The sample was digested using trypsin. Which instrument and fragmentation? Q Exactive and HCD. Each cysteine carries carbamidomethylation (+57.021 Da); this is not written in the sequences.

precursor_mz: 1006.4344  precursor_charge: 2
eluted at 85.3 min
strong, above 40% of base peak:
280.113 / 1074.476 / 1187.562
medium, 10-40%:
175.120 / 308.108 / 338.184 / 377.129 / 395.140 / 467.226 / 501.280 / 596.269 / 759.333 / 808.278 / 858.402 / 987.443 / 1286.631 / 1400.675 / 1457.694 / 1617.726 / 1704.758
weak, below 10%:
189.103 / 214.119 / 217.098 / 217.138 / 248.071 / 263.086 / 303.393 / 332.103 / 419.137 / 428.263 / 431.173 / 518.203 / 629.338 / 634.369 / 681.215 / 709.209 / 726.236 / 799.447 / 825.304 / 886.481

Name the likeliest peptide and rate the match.
CFSCGNVISEVYEEYR
Probability correct: 99%

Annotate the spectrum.
1187.56 [y9]; 1074.48 [y8]; 280.11 [a2]; 1457.69 [y12]; 759.33 [y5]; 1704.76 [y14]; 308.11 [b2]; 338.18 [y2]; 1286.63 [y10]; 858.40 [y6]; 395.14 [b3]; 175.12 [y1]; 1617.73 [y13]; 987.44 [y7]; 467.23 [y3]; 1400.68 [y11]; 808.28 [b7-NH3]; 596.27 [y4]; 377.13 [b3-H2O]; 825.30 [b7]; 709.21 [b6-NH3]; 332.10 [int(CGN)]; 419.14 [int(SCGN)]; 431.17 [int(CGNV)]; 248.07 [int(SC)]; 726.24 [b6]; 214.12 [int(NV)]

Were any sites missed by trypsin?
No, none.